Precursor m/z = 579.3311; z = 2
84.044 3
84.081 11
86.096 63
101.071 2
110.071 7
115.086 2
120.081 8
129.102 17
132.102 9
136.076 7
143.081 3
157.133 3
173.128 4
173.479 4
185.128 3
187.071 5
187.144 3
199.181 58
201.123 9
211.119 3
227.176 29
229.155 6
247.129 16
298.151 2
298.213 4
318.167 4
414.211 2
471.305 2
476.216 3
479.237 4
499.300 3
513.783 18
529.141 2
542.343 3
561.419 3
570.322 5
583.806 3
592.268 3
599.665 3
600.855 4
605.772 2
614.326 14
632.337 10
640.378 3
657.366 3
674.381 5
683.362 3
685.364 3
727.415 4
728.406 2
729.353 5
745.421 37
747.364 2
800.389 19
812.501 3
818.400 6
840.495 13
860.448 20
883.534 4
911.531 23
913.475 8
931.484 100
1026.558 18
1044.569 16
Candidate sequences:
1) LLADARSLADI (confidence 99%)
Mods: none
Mass error: +2.1 ppm
Intensity explained: 73%
Protein's organism: Homo sapiens
Observed mass: 1156.648 Da
Order taken from the database: none
Explained peaks: Imm-L/I = 86.096, y1+ = 132.102, internal-LA-CO = 157.133, internal-SL-CO = 173.128, internal-LA = 185.128, internal-AD = 187.071, a2+ = 199.181, internal-SL = 201.123, b2+ = 227.176, y2+ = 247.129, b3+ = 298.213, y3+ = 318.167, internal-ADAR = 414.211, b10++ = 513.783, precursor-H2O++ = 570.322, b6+ = 640.378, y6+ = 674.381, b7+ = 727.415, y7+ = 745.421, a8+ = 812.501, b8+ = 840.495, y8+ = 860.448, a9+ = 883.534, b9+ = 911.531, y9-H2O+ = 913.475, y9+ = 931.484, b10+ = 1026.558, y10+ = 1044.569

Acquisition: The sample derives from Homo sapiens. Recorded for this sample: run type: fraction series; strain: SK-N-MC expressing HLA-A*02:01; material: cells; health: Ewing sarcoma; treatment: interferon gamma; dose: 100 IU/mL; time: 24 h; extract: HLA class I peptides (bb7.2 immunoprecipitation); fraction: 3. Enzyme field: none; sample not digested. Precursors were fragmented using HCD; instrument: Orbitrap Fusion.